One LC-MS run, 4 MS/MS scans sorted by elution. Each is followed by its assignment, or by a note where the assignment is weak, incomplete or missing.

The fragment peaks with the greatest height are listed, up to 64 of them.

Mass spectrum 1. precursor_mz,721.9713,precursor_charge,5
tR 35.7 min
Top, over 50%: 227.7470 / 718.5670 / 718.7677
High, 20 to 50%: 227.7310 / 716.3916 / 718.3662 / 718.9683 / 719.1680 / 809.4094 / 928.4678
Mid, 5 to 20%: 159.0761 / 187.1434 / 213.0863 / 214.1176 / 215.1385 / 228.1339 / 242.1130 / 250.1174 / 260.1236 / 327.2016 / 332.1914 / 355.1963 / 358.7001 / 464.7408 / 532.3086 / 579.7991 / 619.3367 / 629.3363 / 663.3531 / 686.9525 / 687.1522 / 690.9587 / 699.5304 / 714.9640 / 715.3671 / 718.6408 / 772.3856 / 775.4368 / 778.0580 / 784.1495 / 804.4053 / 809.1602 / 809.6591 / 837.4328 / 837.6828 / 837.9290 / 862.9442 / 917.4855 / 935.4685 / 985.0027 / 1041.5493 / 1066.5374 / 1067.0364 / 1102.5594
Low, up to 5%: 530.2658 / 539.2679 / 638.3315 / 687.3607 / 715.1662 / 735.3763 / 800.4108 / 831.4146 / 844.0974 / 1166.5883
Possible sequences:
#1 TGTLTTNRMTVVQAYVGDVHYKEIPDPSSINAK, 0.90
Annotation: b2 159.0761; b3-H2O 242.1130; b3 260.1236; int. VVQ 327.2016; y3 332.1914; b4-H2O 355.1963; y7++ 358.7001; y9++ 464.7408; b10-H2O++ 530.2658; y5 532.3086; b10++ 539.2679; b11-H2O++ 579.7991; y6 619.3367; b12-H2O++ 629.3363; b12++ 638.3315; y7 716.3916; precursor-H2O^5 718.3662; precursor-NH3^5 718.5670; precursor-NH3^5 iso1 718.7677; precursor-NH3^5 iso2 718.9683; precursor-NH3^5 iso3 719.1680; y8 831.4146; y9 928.4678; y17++ 935.4685; y18++ 985.0027; y10 1041.5493; y19++ 1066.5374; y19++ iso1 1067.0364

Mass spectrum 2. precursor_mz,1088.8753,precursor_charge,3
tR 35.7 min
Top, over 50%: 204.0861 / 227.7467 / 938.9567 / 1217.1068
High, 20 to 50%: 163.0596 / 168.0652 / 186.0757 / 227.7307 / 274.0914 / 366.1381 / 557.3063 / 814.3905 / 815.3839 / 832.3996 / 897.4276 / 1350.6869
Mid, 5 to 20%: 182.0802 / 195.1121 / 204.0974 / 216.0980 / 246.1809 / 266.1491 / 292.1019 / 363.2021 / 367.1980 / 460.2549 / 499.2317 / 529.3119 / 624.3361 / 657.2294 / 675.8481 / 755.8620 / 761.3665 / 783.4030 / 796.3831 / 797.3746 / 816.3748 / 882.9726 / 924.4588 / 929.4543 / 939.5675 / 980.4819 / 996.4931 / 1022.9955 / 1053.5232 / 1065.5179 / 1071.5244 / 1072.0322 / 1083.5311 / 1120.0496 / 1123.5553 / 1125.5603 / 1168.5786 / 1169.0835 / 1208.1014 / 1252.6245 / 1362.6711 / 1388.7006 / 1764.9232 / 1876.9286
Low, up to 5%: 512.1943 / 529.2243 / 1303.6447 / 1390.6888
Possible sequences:
#1 NTTTELTAPPPPPAPPATC[+57.0215]PSLGVGTDTNYVK, 0.90
Annotation: int. PP 195.1121; b2 216.0980; y2 246.1809; int. APP 266.1491; int. APPP 363.2021; int. TAPP 367.1980; int. PPPPA 460.2549; b5-H2O 529.2243; int. PPPPPA 557.3063; y5 624.3361; y13++ 675.8481; y14++ 755.8620; b7 761.3665; y15-H2O++ 797.3746; b8-H2O 814.3905; b8-NH3 815.3839; b8 832.3996; y8 897.4276; b9 929.4543; y18++ 938.9567; y9 996.4931; y20++ 1022.9955; y10 1053.5232; y21++ 1071.5244; y21++ iso1 1072.0322; y22++ 1120.0496; b11 1123.5553; y23++ 1168.5786; y23++ iso1 1169.0835; y24-H2O++ 1208.1014; y24++ 1217.1068; y25++ 1252.6245; y13 1350.6869; b14 1388.7006

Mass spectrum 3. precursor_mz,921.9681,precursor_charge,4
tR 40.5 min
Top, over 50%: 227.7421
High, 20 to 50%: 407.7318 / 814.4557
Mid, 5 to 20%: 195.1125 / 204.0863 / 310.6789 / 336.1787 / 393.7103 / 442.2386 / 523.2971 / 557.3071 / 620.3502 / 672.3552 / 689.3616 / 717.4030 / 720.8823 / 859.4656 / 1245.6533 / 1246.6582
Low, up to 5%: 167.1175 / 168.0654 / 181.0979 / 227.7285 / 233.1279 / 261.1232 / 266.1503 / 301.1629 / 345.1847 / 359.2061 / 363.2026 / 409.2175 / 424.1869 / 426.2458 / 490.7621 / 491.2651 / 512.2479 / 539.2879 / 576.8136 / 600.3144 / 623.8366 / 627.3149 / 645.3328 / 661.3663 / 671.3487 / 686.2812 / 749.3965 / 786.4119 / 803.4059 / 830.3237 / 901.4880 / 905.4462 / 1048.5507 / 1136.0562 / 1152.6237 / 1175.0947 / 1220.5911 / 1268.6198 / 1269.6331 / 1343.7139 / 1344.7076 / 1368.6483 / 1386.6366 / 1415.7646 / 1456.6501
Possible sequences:
#1 GIPPPPQTAPPPPPAPYYFDSGPPPTFSPPPPPPGR, 0.90
Annotation: int. APP 266.1503; y6++ 310.6789; y7++ 359.2061; int. APPP 363.2026; y8++ 407.7318; y4-NH3 409.2175; int. PYY 424.1869; y4 426.2458; y9-H2O++ 442.2386; y5 523.2971; int. PPPPPA 557.3071; y6 620.3502; y12++ 623.8366; int. PPPTFS 627.3149; y13++ 672.3552; int. PYYFD 686.2812; y7 717.4030; y14++ 720.8823; y15++ 749.3965; y8 814.4557; b9 859.4656; y9 901.4880; y10 1048.5507; y12 1246.6582; y13 1343.7139; y13 iso1 1344.7076; b15 1415.7646

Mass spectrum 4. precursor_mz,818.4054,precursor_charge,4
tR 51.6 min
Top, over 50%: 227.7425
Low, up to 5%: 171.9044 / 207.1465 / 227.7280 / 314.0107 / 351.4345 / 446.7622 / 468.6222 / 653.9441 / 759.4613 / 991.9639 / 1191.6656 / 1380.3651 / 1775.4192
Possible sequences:
#1 EVYSHVTC[+57.0215]ATDTNNIQFVFDAVTDVIIAK, 0.60
#2 something unlisted, 0.40
Annotation: y7 759.4613; y11 1191.6656

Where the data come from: Enzyme used for proteolysis: trypsin. Precursor fragmentation: HCD.